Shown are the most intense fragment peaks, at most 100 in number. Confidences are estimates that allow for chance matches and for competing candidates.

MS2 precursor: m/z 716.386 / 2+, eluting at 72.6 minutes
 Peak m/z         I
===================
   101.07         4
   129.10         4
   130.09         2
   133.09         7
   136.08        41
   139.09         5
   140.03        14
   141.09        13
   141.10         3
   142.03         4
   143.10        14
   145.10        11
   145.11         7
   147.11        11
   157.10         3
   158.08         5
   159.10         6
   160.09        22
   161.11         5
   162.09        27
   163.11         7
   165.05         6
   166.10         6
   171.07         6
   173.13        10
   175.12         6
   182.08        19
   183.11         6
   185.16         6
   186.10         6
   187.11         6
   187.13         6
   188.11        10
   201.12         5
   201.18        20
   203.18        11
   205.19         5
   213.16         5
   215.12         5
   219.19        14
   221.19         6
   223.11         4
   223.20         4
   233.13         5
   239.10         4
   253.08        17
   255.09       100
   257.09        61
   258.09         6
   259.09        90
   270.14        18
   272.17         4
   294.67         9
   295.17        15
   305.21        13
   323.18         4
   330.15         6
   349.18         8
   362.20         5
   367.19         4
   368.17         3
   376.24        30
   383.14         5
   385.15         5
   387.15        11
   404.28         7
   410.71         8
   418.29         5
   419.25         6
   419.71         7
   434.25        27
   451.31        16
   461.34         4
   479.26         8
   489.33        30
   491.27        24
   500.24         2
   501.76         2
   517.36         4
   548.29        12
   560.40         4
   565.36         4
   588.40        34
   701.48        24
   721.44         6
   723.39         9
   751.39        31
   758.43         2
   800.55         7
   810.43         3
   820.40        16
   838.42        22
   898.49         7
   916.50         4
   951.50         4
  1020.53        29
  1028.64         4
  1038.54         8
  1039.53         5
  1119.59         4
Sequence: [+304.2054]-EGPYSISVLY - 99%
Modified residues: an iTRAQ 8-plex tag on the N-terminus
Chemical formula: C60[13C]7H102N13[15N]O20
Theoretical neutral mass: 1430.7600 Da
Backbone bonds with an ion: 8 of 9
Species: Homo sapiens
Neutral mass: 1430.757 Da
Fragment matches: 136.08 Y immonium | 182.08 y1 | 295.17 y2 | 305.21 cleaved tag | 434.25 b1 | 491.27 b2 | 723.39 a4 | 751.39 b4 | 810.43 a5 | 820.40 b5-H2O | 838.42 b5 | 951.50 b6 | 1020.53 b7-H2O | 1038.54 b7 | 1119.59 b8-H2O

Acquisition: Organism of origin: Homo sapiens. Recorded for this sample: material: uterosacral ligament connective tissue. The proteins had been digested by trypsin. Acquisition was done on Q Exactive.